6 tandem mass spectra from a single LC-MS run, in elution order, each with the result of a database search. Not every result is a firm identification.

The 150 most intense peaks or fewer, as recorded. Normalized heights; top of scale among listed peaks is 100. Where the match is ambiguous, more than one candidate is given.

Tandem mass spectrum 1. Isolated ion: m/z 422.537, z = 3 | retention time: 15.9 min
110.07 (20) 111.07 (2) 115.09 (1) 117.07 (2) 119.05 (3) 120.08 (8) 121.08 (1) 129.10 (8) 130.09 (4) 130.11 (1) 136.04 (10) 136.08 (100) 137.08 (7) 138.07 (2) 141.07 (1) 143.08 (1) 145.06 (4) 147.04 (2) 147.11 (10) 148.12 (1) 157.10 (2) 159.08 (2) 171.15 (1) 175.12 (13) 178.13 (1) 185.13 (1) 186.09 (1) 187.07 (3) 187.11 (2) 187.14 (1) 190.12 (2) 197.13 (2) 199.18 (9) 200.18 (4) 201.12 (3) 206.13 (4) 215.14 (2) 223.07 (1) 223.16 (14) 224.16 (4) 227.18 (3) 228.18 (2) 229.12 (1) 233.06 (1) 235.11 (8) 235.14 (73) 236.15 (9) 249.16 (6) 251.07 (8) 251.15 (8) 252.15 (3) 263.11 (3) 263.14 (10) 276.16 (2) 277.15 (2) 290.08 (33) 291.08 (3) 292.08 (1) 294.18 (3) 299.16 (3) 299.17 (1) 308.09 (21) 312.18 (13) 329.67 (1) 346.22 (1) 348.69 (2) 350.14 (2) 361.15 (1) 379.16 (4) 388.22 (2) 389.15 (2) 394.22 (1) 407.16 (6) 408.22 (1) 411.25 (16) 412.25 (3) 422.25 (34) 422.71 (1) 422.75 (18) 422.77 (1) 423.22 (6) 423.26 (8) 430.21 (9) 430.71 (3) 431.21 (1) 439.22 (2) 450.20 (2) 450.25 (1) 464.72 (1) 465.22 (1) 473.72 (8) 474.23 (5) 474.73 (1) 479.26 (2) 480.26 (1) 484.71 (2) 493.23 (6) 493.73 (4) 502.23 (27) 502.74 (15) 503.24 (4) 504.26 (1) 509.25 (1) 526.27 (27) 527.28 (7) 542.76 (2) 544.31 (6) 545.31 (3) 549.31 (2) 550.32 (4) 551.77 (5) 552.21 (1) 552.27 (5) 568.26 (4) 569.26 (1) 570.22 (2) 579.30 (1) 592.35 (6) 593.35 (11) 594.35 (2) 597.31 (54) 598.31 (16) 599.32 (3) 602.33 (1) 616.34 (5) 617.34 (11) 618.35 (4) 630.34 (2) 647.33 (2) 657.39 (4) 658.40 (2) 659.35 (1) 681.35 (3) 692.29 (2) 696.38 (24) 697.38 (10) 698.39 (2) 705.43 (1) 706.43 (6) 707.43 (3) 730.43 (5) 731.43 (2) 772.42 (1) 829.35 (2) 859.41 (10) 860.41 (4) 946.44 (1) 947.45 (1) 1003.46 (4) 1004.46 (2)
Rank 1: YVGSM[Dioxidation]VADVHR 0.90
Elemental formula: C53H84N16O18S
Bonds covered: 10 of 10
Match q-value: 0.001
Fragment ions: immonium Y = 136.08 | a2 = 235.14 | y5 = 597.31 | internal-GSM[Dioxidation]-H2O = 290.08 | y9++ = 502.23 | y4 = 526.27 | y6 = 696.38 | internal-GSM[Dioxidation] = 308.09 | immonium H = 110.07 | y3 = 411.25 | y5 isotope = 598.31 | y9++ isotope = 502.74 | y1 = 175.12 | y2 = 312.18 | b2 = 263.14 | y7 = 859.41 | y6 isotope = 697.38 | y7++ = 430.21 | a2 isotope = 236.15 | y8++ = 473.72 | internal-M[Dioxidation]V-CO = 235.11 | internal-VG-CO = 129.10 | internal-SM[Dioxidation] = 251.07 | immonium Y isotope = 137.08 | y4 isotope = 527.28 | y9-H2O++ = 493.23 | internal-VGSM[Dioxidation] = 407.16 | y10++ = 551.77 | y10++ isotope = 552.27 | y8++ isotope = 474.23 | y9 = 1003.46 | y7 isotope = 860.41 | internal-GS = 145.06 | y3++ = 206.13 | y9++ 2nd isotope = 503.24 | y9-H2O++ isotope = 493.73 | internal-GSM[Dioxidation]-H2O isotope = 291.08 | y7++ isotope = 430.71 | y5++ = 299.16 | y5 2nd isotope = 599.32 | internal-AD = 187.07 | internal-M[Dioxidation]V = 263.11 | y3 isotope = 412.25 | internal-GS-CO = 117.07 | b5 = 570.22 | internal-SM[Dioxidation]V = 350.14 | y9 isotope = 1004.46 | y6++ = 348.69 | y10-H2O++ = 542.76 | y6 2nd isotope = 698.39 | internal-VG = 157.10 | immonium H isotope = 111.07 | internal-AD-CO = 159.08 | y8++ 2nd isotope = 474.73 | y7++ 2nd isotope = 431.21 | internal-SM[Dioxidation]-CO = 223.07 | b5-H2O = 552.21 | internal-SM[Dioxidation]-H2O = 233.06 | y8 = 946.44 | y4-NH3 = 509.25 | y8-H2O++ = 464.72 | y8-H2O++ isotope = 465.22 | y8 isotope = 947.45 | y5-H2O = 579.30 | internal-VG-CO isotope = 130.11 | y3-NH3 = 394.22

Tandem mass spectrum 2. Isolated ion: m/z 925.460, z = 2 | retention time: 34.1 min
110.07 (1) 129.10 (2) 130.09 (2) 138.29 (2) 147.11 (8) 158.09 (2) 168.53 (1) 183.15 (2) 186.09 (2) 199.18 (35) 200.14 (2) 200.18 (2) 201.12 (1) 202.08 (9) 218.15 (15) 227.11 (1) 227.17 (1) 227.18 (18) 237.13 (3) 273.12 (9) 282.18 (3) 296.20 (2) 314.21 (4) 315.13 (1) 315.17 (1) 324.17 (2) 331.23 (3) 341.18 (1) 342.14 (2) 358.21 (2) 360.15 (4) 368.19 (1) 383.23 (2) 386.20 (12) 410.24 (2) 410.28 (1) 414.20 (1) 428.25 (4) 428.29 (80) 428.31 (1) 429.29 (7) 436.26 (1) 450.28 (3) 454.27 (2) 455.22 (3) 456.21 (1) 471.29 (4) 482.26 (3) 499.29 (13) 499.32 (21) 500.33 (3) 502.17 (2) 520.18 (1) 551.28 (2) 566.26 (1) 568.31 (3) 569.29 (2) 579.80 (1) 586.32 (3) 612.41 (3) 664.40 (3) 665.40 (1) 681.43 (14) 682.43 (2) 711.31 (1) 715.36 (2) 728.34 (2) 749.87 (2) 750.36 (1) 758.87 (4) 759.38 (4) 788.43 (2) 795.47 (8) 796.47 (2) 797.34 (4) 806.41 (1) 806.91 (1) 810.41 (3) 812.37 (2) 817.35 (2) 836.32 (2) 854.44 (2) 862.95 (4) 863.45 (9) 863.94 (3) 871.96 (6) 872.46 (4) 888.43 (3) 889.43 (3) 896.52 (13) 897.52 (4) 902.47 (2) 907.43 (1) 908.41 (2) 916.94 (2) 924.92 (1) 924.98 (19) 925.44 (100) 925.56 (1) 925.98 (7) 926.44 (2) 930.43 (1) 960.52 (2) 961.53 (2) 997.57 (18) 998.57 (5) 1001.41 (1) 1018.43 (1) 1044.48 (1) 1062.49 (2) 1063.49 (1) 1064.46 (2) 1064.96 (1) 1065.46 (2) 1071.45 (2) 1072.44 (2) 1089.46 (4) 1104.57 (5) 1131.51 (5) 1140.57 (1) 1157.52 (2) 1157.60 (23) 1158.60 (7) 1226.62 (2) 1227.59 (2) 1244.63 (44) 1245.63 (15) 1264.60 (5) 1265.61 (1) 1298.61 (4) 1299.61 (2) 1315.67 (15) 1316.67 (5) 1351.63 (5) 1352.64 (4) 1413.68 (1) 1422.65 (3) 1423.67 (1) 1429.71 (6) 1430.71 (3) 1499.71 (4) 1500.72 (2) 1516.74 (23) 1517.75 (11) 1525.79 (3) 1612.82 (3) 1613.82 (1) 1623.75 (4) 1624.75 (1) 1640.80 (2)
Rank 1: none found

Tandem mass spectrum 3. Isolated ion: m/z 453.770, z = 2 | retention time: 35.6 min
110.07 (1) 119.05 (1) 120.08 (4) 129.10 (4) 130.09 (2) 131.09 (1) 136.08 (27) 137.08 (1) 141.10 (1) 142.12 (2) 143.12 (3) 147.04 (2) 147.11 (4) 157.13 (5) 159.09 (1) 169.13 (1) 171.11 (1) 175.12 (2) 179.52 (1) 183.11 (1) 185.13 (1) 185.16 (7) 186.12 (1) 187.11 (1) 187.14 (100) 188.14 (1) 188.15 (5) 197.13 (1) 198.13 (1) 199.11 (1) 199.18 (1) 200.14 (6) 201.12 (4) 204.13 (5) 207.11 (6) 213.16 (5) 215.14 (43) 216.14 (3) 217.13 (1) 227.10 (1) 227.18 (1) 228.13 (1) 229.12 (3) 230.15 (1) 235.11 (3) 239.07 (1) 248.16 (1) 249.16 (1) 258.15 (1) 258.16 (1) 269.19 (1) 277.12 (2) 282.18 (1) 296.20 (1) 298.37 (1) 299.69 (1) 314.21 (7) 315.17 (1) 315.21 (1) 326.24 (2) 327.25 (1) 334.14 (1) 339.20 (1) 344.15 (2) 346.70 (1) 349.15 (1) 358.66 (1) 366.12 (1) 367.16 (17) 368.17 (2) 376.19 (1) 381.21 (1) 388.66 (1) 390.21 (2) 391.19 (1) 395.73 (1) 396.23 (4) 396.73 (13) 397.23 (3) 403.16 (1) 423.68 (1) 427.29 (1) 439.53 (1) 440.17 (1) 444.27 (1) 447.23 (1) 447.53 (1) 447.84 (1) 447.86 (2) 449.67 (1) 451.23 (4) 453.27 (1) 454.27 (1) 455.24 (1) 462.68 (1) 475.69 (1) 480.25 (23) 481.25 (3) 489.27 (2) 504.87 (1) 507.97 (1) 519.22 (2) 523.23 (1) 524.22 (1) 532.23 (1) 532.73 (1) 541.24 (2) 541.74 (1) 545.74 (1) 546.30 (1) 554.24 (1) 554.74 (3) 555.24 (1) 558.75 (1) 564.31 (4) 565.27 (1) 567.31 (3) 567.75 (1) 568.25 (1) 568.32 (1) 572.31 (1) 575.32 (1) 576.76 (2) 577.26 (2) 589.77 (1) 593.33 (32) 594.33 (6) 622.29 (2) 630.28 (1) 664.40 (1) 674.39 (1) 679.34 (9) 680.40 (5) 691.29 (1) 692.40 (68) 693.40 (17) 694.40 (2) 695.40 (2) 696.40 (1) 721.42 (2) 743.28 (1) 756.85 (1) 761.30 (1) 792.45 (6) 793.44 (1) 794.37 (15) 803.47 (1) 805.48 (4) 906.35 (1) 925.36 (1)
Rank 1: TLVLLM[Dioxidation]GK 0.90
Elemental formula: C40H75N9O12S
Bonds covered: 7 of 7
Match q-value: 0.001
Organism: Homo sapiens
Fragment ions: a2 = 187.14 | y6 = 692.40 | b2 = 215.14 | y5 = 593.33 | y4 = 480.25 | y3 = 367.16 | y6 isotope = 693.40 | b3 = 314.21 | internal-LV-CO = 185.16 | y5 isotope = 594.33 | a2 isotope = 188.15 | y2 = 204.13 | internal-LV = 213.16 | y1-H2O = 129.10 | y1 = 147.11 | y7 = 805.48 | y4 isotope = 481.25 | b2 isotope = 216.14 | internal-LLM[Dioxidation] = 390.21 | internal-VLLM[Dioxidation] = 489.27 | y1-NH3 = 130.09 | internal-LM[Dioxidation] = 277.12 | internal-LVL = 326.24 | y3 isotope = 368.17 | b2-H2O = 197.13 | internal-LM[Dioxidation]G = 334.14 | y6++ = 346.70 | y2-H2O = 186.12 | internal-LL = 227.18 | y2-NH3 = 187.11 | internal-LLM[Dioxidation]G = 447.23 | b3-H2O = 296.20 | y3-H2O = 349.15 | b4 = 427.29 | b3 isotope = 315.21 | internal-LVL isotope = 327.25 | internal-LL-CO = 199.18

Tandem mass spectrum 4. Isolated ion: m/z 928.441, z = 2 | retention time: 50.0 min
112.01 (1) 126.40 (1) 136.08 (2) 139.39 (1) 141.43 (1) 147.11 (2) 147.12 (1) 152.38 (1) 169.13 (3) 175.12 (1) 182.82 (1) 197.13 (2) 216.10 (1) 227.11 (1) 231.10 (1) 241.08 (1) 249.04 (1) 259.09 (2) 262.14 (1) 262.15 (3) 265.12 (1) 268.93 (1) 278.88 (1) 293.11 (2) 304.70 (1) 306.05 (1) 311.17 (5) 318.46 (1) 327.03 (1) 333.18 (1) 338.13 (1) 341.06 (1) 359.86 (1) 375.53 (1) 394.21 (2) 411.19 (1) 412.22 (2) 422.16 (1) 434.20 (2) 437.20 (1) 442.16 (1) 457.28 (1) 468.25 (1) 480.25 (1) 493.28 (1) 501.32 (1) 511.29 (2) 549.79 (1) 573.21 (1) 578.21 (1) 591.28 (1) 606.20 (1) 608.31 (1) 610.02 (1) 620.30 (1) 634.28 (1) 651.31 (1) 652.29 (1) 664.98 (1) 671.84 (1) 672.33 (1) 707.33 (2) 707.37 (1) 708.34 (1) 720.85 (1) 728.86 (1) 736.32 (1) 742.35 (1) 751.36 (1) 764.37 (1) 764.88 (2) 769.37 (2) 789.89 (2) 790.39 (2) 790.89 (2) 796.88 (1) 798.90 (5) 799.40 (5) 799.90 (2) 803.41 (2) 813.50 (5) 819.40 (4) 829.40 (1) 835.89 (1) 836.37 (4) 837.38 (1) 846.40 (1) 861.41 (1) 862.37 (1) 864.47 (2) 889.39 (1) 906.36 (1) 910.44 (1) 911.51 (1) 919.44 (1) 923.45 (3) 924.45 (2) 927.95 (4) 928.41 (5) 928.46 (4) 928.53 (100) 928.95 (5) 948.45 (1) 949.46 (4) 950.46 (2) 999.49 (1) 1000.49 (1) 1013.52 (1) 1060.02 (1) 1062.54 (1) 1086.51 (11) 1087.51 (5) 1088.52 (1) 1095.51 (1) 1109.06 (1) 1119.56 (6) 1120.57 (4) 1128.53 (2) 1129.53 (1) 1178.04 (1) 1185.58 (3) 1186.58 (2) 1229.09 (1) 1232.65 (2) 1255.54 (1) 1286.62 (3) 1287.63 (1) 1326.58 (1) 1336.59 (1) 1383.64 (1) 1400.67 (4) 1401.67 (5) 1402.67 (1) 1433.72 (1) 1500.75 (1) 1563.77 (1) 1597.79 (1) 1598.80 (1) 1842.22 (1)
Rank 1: EEPVNTVYSEVQFADK with an M+1 precursor 0.99
Elemental formula: C82H123N19O30
Bonds covered: 12 of 15
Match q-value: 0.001
Organism: Homo sapiens
Fragment ions: y9 = 1086.51 | y9 isotope = 1087.51 | y14++ isotope = 799.40 | y14++ = 798.90 | internal-PVN = 311.17 | y12 isotope = 1401.67 | y12 = 1400.67 | y8 = 923.45 | y11 = 1286.62 | y10 = 1185.58 | y8 isotope = 924.45 | y14-NH3++ = 790.39 | y14++ 2nd isotope = 799.90 | immonium Y = 136.08 | y10 isotope = 1186.58 | y1 = 147.11 | internal-PVNTV = 511.29 | b7 = 769.37 | b2 = 259.09 | internal-PVNT = 412.22 | y14-NH3++ isotope = 790.89 | y14-H2O++ = 789.89 | y4 = 480.25 | y11 isotope = 1287.63 | y5-NH3 = 591.28 | y3 = 333.18 | b3-H2O = 338.13 | y6 = 707.37 | y9 2nd isotope = 1088.52 | b2-H2O = 241.08 | y12 2nd isotope = 1402.67 | b7-H2O = 751.36 | a2 = 231.10 | b6-H2O = 652.29 | y12-NH3 = 1383.64 | y5 = 608.31 | b4-H2O = 437.20 | y2 = 262.14

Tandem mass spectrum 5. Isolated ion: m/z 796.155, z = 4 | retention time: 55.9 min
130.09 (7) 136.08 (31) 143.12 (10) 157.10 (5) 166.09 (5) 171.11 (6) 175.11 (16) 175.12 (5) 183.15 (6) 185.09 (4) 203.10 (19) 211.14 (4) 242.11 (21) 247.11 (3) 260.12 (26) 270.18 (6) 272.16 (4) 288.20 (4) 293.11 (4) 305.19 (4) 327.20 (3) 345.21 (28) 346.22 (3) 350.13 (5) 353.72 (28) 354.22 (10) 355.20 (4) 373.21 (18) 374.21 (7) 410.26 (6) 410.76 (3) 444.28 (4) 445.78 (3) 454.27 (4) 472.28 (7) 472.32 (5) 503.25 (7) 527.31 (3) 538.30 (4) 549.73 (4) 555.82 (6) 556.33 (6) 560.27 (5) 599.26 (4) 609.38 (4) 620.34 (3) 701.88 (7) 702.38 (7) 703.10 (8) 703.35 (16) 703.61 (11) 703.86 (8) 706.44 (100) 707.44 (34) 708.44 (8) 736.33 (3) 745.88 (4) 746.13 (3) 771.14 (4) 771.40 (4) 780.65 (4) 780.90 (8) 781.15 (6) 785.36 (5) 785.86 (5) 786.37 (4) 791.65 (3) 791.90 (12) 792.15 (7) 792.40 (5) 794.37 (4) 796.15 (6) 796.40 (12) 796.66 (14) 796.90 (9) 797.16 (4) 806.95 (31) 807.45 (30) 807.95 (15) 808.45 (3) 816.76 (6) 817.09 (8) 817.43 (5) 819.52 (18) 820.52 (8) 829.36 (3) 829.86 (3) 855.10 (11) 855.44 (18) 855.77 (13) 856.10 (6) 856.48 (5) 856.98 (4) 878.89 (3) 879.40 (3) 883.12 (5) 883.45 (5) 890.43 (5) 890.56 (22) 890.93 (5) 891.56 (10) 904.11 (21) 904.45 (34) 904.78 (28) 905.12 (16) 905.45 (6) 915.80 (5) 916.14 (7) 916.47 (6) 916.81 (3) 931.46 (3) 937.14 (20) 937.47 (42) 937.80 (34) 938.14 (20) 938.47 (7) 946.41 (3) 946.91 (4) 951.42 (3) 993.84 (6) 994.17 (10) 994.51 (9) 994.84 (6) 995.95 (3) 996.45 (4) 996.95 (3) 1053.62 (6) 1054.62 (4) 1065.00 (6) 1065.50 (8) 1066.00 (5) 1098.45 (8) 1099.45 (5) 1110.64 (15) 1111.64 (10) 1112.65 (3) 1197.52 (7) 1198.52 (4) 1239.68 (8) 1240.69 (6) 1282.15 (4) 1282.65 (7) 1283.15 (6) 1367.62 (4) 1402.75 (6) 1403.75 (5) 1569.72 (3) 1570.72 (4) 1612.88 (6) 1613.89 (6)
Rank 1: TTGIVM[Oxidation]DSGD[Dehydrated]GVTHTVPIYEGYALPHAILR 0.35; or TTGIVM[Oxidation]D[Dehydrated]SGDGVTHTVPIYEGYALPHAILR 0.35; or TTGIVM[Oxidation]DSGDGVT[Dehydrated]HTVPIYEGYALPHAILR 0.10; or TTGIVM[Oxidation]DS[Dehydrated]GDGVTHTVPIYEGYALPHAILR 0.05; or something unlisted 0.15
Fragment ions, taking the likeliest candidate: y6 = 706.44 | y26+++ isotope = 937.47 | y6 isotope = 707.44 | y26+++ 2nd isotope = 937.80 | immonium Y = 136.08 | y14++ = 806.95 | y14++ isotope = 807.45 | y6++ = 353.72 | a4 = 345.21 | b3 = 260.12 | y8 = 890.56 | b3-H2O = 242.11 | y26+++ = 937.14 | y26+++ 3rd isotope = 938.14 | b2 = 203.10 | y7 = 819.52 | b4 = 373.21 | y24+++ isotope = 855.44 | a2 = 175.11 | y10 = 1110.64 | y14++ 2nd isotope = 807.95 | prec++++ 2nd isotope = 796.66 | y24+++ 2nd isotope = 855.77 | prec++++ isotope = 796.40 | prec-NH3++++ = 791.90 | y24+++ = 855.10 | y28+++ isotope = 994.17 | y6++ isotope = 354.22 | y10 isotope = 1111.64 | internal-GI-CO = 143.12 | y8 isotope = 891.56 | y28+++ 2nd isotope = 994.51 | prec++++ 3rd isotope = 796.90 | b21++ isotope = 1065.50 | y23+++ isotope = 817.09 | y11 = 1239.68 | y7 isotope = 820.52 | y6 2nd isotope = 708.44 | y12++ = 701.88 | prec-NH3++++ isotope = 792.15 | b5 = 472.28 | internal-PIY = 374.21 | internal-PIYE = 503.25 | y12++ isotope = 702.38 | y24++ isotope = 1282.65 | y24+++ 3rd isotope = 856.10 | b21++ = 1065.00 | y7++ = 410.26 | y10++ = 555.82 | y28+++ = 993.84 | internal-GI = 171.11 | y12 = 1402.75 | internal-PI-CO = 183.15 | y9 = 1053.62 | y14 isotope = 1613.89 | y14 = 1612.88 | prec++++ = 796.15 | y28+++ 3rd isotope = 994.84 | y10++ isotope = 556.33 | y23+++ = 816.76 | y11 isotope = 1240.69 | y24++ 2nd isotope = 1283.15 | internal-GIV = 270.18 | y23+++ 2nd isotope = 817.43 | internal-YEG = 350.13 | b18++ = 890.43 | prec-NH3++++ 2nd isotope = 792.40 | b16++ = 785.36 | b18++ isotope = 890.93 | b16++ isotope = 785.86 | y12 isotope = 1403.75 | internal-GV = 157.10 | y1 = 175.12 | b21++ 2nd isotope = 1066.00 | internal-PIYEG = 560.27 | y4 = 472.32 | y15++ = 856.48 | y5++ = 305.19 | y5 = 609.38 | a5 = 444.28 | b2-H2O = 185.09 | y14+++ = 538.30 | internal-PI = 211.14 | y15++ isotope = 856.98 | y24++ = 1282.15 | b5-H2O = 454.27 | internal-YE = 293.11 | b4-H2O = 355.20 | y9 isotope = 1054.62 | internal-TGI = 272.16 | y2 = 288.20 | b16 isotope = 1570.72 | b16++ 2nd isotope = 786.37 | y8++ = 445.78 | y14++ 3rd isotope = 808.45 | a4 isotope = 346.22 | y9++ = 527.31 | y7++ isotope = 410.76 | y11++ = 620.34 | y10 2nd isotope = 1112.65 | prec-H2O++++ = 791.65 | b16 = 1569.72 | internal-VM[Oxidation] = 247.11

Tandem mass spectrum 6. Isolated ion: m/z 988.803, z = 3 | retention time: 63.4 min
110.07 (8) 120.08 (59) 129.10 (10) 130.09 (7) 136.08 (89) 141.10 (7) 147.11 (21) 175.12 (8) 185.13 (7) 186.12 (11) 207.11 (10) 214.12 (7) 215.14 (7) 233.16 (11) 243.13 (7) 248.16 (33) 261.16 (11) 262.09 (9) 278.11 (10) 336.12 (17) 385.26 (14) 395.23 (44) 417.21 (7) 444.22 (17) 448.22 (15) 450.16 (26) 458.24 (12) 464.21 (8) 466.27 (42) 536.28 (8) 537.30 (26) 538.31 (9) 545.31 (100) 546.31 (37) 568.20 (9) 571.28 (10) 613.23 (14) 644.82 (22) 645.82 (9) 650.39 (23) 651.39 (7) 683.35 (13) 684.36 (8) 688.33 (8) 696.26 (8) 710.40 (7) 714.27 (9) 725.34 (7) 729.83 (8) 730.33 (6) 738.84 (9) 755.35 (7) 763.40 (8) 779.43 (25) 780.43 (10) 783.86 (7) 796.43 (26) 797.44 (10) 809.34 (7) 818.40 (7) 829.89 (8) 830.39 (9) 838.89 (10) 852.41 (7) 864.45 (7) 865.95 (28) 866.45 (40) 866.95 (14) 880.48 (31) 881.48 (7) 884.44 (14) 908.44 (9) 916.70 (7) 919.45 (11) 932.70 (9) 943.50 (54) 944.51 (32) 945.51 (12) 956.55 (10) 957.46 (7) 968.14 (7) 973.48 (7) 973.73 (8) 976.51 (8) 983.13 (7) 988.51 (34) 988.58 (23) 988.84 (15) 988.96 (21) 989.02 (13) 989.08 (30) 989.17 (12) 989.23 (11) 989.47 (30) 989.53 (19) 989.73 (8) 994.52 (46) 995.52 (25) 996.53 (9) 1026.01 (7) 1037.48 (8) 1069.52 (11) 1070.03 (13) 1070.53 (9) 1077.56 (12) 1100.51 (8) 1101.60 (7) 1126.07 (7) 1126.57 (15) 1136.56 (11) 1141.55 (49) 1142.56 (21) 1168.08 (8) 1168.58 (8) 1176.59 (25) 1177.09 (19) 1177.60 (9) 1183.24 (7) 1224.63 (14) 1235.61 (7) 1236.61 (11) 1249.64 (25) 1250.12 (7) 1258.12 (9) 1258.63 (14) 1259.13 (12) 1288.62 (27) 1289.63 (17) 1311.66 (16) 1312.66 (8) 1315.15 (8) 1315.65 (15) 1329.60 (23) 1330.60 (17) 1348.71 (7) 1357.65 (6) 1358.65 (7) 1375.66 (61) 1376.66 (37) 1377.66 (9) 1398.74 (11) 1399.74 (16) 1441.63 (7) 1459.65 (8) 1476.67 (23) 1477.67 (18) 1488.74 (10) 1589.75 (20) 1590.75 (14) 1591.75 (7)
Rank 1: DGYNYTLSK[Carbamidomethyl]TEFLSFM[Oxidation]NTELAAFTK 0.70; or something unlisted 0.30
Fragment ions: immonium Y = 136.08 | y12 = 1375.66 | immonium F = 120.08 | y10 = 1141.55 | y9 = 994.52 | y3 = 395.23 | y4 = 466.27 | y12 isotope = 1376.66 | y2 = 248.16 | y8 = 880.48 | y11 = 1288.62 | b4 = 450.16 | y5 = 537.30 | y20++ = 1176.59 | y7 = 779.43 | y9 isotope = 995.52 | b11 = 1329.60 | b12 = 1476.67 | y6 = 650.39 | y11++ = 644.82 | y1 = 147.11 | y10 isotope = 1142.56 | b13 = 1589.75 | y20++ isotope = 1177.09 | b12 isotope = 1477.67 | y11 isotope = 1289.63 | b3 = 336.12 | b11 isotope = 1330.60 | y12-CH4SO = 1311.66 | y22++ isotope = 1315.65 | y19++ isotope = 1126.57 | y21++ isotope = 1258.63 | y11-CH4SO = 1224.63 | b5 = 613.23 | b13 isotope = 1590.75 | y18++ isotope = 1070.03 | y21++ 2nd isotope = 1259.13 | y10-CH4SO = 1077.56 | internal-FL-CO = 233.16 | y18++ = 1069.52 | internal-FL = 261.16 | y1-H2O = 129.10 | y10++ = 571.28 | internal-YN = 278.11 | y7 isotope = 780.43 | b14++ = 838.89 | y13 = 1488.74 | y18++ 2nd isotope = 1070.53 | b6 = 714.27 | y5 isotope = 538.31 | b14-H2O++ isotope = 830.39 | internal-M[Oxidation]N = 262.09 | y12 2nd isotope = 1377.66 | b12++ = 738.84 | y9 2nd isotope = 996.53 | y20++ 2nd isotope = 1177.60 | y21++ = 1258.12 | b12-NH3 = 1459.65 | y20-NH3++ = 1168.08 | b6-H2O = 696.26 | y12++ = 688.33 | b14-H2O++ = 829.89 | y20-NH3++ isotope = 1168.58 | y12-CH4SO isotope = 1312.66 | b12-H2O++ = 729.83 | y9-H2O = 976.51 | y22++ = 1315.15 | internal-EL = 243.13 | prec-NH3+++ = 983.13 | y1-NH3 = 130.09 | y8 isotope = 881.48 | y12-H2O isotope = 1358.65 | y17++ = 1026.01 | y14++ = 818.40 | internal-TL = 215.14 | b13 2nd isotope = 1591.75 | y6 isotope = 651.39 | b7-H2O = 809.34 | internal-LA = 185.13 | y19++ = 1126.07 | y12-H2O = 1357.65 | b12-H2O++ isotope = 730.33

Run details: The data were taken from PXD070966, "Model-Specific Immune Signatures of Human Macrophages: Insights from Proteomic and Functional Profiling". The sample originates from Homo sapiens. Sample details: material: PBMC-derived macrophages; treatment: IFN-gamma; dose: 10 ng/mL; time: 48 h; medium: RPMI-1640 with 5% human serum and M-CSF. Proteins were subjected to digestion with trypsin. Note that the data were acquired on Orbitrap Exploris 480 with HCD fragmentation.